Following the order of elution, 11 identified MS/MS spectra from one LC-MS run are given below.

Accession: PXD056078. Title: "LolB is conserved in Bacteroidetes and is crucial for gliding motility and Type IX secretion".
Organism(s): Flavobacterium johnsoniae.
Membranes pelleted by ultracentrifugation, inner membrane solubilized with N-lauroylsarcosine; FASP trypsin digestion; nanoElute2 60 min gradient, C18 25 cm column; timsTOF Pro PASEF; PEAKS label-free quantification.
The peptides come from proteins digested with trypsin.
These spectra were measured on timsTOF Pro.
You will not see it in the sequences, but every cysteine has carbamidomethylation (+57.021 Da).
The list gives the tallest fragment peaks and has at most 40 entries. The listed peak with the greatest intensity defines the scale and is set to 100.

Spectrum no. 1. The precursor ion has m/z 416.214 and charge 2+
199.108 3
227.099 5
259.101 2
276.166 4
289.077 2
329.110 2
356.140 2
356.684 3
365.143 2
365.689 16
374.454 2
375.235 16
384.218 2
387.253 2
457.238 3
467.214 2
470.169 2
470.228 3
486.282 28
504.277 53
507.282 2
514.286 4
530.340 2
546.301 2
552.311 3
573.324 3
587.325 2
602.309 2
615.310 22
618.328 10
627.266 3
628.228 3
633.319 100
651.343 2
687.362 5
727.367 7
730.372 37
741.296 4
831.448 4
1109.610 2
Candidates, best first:
1) SGNSPEIK, 0.90
Mods: none
Intensity explained: 5%
Peaks accounted for: y7-NH3 = 727.367; y6 = 687.362; y5 = 573.324; b4-NH3 = 329.110; b3 = 259.101

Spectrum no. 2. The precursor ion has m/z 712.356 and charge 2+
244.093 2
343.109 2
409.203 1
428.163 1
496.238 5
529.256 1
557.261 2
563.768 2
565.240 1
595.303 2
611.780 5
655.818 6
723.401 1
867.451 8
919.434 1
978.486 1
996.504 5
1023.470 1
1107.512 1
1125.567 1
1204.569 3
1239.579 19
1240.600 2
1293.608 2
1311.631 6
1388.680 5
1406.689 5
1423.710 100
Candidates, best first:
1) LANEEGSKVSFDK, 0.99
Mods: none
Intensity explained: 31%
Peaks accounted for: y11 = 1239.579; y8 = 867.451; y12 2+ = 655.818; y4 = 496.238; y11-NH3 2+ = 611.780; y9 = 996.504; y5 = 595.303; y12-NH3 = 1293.608; b5 = 557.261; y6 = 723.401; y3 = 409.203; y9-H2O = 978.486; a5 = 529.256; y10-H2O = 1107.512

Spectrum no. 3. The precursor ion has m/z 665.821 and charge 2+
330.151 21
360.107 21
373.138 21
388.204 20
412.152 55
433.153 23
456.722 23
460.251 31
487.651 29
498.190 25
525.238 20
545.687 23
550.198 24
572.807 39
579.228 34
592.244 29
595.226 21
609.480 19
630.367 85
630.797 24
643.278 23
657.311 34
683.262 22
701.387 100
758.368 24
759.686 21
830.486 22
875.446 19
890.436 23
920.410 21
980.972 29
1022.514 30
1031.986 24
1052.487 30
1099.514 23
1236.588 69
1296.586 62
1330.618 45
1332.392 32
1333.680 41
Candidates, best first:
1) ADGNANSAGIDLGR, 0.90
Mods: none
Intensity explained: 27%
Peaks accounted for: y7 = 701.387; y6 = 630.367; b5-NH3 = 412.152; prec-NH3 2+ = 657.311; y4 = 460.251; b12 = 1099.514; b8-H2O = 683.262

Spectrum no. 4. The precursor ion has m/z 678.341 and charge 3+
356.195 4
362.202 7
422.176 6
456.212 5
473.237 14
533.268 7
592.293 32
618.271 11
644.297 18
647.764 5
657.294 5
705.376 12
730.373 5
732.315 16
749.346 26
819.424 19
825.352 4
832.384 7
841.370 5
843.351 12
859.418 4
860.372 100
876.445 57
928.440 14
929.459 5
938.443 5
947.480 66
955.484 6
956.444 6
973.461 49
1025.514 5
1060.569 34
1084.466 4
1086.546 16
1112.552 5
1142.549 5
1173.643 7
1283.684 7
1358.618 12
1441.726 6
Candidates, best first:
1) SESKDANQILAGNITENTK, 0.99
Mods: none
Intensity explained: 79%
Peaks accounted for: b8 = 860.372; y9 = 947.480; y8 = 876.445; b9 = 973.461; y10 = 1060.569; y5 = 592.293; y7 = 819.424; b10 = 1086.546; b7 = 732.315; y4-H2O = 473.237; b8-NH3 = 843.351; y6 = 705.376; b6 = 618.271; y11 = 1173.643; y12-H2O = 1283.684; y3 = 362.202; a8 = 832.384; b14 = 1441.726; b9-NH3 = 956.444; b8-NH3 2+ = 422.176; y9-H2O = 929.459; y8-NH3 = 859.418; internal NQI = 356.195

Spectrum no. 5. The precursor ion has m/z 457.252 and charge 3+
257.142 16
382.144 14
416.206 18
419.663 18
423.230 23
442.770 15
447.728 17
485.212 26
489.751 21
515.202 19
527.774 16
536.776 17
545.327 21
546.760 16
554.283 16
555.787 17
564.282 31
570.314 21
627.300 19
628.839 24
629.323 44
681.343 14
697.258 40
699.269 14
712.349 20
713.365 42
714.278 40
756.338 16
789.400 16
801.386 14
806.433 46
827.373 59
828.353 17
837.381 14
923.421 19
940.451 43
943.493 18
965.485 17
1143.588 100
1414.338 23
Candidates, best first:
1) ILAEHFNDLIGK, 0.99
Mods: none
Intensity explained: 35%
Peaks accounted for: y10 = 1143.588; y7 = 806.433; b8 = 940.451; internal AEHF = 485.212; y11 2+ = 628.839; y5 = 545.327; b8-NH3 = 923.421; y8 = 943.493; y9 2+ = 536.776; y7-NH3 = 789.400; y9-H2O 2+ = 527.774

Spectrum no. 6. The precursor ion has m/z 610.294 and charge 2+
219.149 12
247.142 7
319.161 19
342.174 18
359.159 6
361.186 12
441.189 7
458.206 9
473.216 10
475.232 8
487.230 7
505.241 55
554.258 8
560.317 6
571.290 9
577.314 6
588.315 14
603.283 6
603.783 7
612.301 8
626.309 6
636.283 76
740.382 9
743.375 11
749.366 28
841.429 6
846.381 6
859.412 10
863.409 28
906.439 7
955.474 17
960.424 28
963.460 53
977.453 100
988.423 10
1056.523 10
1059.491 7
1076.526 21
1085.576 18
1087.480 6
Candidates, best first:
1) YTNTYMWLK, 0.90
Mods: none
Intensity explained: 7%
Peaks accounted for: y7 = 955.474; y8 = 1056.523; y5 = 740.382; y6 = 841.429; y4 = 577.314

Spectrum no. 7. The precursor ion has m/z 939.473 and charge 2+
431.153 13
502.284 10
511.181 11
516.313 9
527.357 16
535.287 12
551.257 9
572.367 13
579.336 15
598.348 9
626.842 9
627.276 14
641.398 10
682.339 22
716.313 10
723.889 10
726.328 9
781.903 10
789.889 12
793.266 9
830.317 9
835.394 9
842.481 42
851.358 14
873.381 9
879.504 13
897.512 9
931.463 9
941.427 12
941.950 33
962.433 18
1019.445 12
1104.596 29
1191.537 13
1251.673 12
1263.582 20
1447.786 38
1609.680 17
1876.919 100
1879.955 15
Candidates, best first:
1) NNSDPVFYVNSNPAVLK, 0.90
Mods: none
Intensity explained: 31%
Peaks accounted for: y8 = 842.481; y13 = 1447.786; y10 = 1104.596; y5 = 527.357; b6 = 627.276; b4 = 431.153; b9-NH3 = 1019.445; y11 = 1251.673; b5-NH3 = 511.181; y6 = 641.398; y14 2+ = 781.903

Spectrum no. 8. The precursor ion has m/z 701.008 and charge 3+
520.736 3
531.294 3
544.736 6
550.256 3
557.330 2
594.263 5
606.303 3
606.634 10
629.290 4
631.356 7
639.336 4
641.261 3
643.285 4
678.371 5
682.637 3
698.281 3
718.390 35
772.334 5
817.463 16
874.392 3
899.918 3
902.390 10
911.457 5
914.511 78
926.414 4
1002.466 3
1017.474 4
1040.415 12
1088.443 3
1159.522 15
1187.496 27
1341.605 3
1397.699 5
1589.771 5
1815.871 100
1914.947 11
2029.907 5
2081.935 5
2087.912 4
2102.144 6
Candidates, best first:
1) ADVPEGHGYGGFPVSGQWLK, 0.90
Mods: none
Intensity explained: 71%
Peaks accounted for: y17 = 1815.871; y8 = 914.511; y6 = 718.390; b12 = 1187.496; y7 = 817.463; a12 = 1159.522; y18 = 1914.947; y5 = 631.356; b12 2+ = 594.263; y15 = 1589.771; b9 = 926.414; y17-NH3 2+ = 899.918; y9 2+ = 531.294

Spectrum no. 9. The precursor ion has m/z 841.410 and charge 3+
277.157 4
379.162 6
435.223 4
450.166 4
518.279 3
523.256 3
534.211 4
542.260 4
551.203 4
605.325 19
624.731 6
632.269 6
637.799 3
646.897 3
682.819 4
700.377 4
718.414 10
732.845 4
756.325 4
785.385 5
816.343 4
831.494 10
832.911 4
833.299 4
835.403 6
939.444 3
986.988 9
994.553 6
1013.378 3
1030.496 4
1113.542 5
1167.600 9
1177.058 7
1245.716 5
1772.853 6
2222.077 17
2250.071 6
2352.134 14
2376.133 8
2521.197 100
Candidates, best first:
1) GLEYSISHYEDSFYILTNKDK, 0.90
Mods: none
Intensity explained: 27%
Peaks accounted for: y5 = 605.325; y19 = 2352.134; y6 = 718.414; y7 = 831.494; y16 2+ = 986.988; b20 = 2376.133; y8 = 994.553; y14 = 1772.853; prec-H2O 3+ = 835.403; y17 2+ = 1030.496

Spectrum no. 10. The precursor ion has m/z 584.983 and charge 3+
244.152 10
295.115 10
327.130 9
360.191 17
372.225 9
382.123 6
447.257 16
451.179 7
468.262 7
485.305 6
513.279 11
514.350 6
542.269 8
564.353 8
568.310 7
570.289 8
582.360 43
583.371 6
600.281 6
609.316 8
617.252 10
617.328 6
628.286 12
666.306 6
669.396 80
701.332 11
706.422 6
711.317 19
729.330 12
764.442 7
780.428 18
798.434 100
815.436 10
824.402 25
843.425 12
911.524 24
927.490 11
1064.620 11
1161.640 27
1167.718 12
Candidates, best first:
1) LTYYMGLLESPIAGPK, 0.90
Mods: none
Intensity explained: 61%
Peaks accounted for: y8 = 798.434; y7 = 669.396; y6 = 582.360; b7-H2O = 824.402; y9 = 911.524; b6-H2O = 711.317; y8-H2O = 780.428; b3-H2O = 360.191; y9-H2O 2+ = 447.257; b6 = 729.330; a6 = 701.332; y4 = 372.225; y5 = 485.305

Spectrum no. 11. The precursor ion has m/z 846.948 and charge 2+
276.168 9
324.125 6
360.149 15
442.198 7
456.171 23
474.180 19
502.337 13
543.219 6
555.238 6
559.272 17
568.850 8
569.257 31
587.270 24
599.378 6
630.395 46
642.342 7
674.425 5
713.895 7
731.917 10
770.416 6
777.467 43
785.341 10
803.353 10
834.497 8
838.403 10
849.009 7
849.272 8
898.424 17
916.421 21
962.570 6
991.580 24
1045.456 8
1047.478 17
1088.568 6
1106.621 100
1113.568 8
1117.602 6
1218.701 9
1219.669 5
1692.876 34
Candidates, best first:
1) ETENIDTLFQLLTR, 0.99
Mods: none
Intensity explained: 70%
Peaks accounted for: y9 = 1106.621; y5 = 630.395; y6 = 777.467; prec = 1692.876; b5-H2O = 569.257; b5 = 587.270; y8 = 991.580; b4-H2O = 456.171; b8 = 916.421; b4 = 474.180; a5 = 559.272; b8-H2O = 898.424; y4 = 502.337; b7-H2O = 785.341; b7 = 803.353; y2 = 276.168